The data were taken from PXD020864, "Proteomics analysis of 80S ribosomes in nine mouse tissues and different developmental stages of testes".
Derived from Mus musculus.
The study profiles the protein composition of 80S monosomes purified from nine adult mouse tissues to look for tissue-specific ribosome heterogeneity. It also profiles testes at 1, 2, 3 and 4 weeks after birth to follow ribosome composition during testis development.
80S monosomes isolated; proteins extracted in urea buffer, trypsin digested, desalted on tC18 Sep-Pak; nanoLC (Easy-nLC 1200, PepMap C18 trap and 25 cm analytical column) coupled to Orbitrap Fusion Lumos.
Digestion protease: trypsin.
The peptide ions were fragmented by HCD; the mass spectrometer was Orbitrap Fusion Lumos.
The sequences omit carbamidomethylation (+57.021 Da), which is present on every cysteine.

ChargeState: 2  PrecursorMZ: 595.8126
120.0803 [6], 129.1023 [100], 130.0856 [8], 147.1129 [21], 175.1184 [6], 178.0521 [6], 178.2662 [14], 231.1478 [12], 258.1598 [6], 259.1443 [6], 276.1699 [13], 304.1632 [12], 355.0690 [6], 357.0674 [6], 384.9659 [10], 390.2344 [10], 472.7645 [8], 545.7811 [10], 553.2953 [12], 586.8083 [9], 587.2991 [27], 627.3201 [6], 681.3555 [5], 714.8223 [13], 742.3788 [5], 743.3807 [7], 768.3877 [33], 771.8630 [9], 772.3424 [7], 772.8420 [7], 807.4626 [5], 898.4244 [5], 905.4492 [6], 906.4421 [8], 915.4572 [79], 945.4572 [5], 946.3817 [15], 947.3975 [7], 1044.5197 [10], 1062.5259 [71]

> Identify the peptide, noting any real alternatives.
  KFFSQYGSVK: near certain, 99%

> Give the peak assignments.
147.1129 [y1] | 390.2344 [y4] | 553.2953 [y5] | 681.3555 [y6] | 768.3877 [y7] | 915.4572 [y8] | 1062.5259 [y9] | 276.1699 [b2] | 1044.5197 [b9] | 129.1023 [y1-H2O] | 130.0856 [y1-NH3] | 898.4244 [y8-NH3] | 258.1598 [b2-H2O] | 259.1443 [b2-NH3] | 586.8083 [p-H2O++] | 587.2991 [p-NH3++] | 120.0803 [imm(F)]